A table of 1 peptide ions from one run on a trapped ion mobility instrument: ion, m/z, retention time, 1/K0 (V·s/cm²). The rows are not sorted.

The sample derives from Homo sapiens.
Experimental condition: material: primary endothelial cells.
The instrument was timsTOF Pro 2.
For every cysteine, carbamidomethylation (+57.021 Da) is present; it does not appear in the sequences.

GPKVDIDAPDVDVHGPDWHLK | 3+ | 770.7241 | 35.9 min | 0.941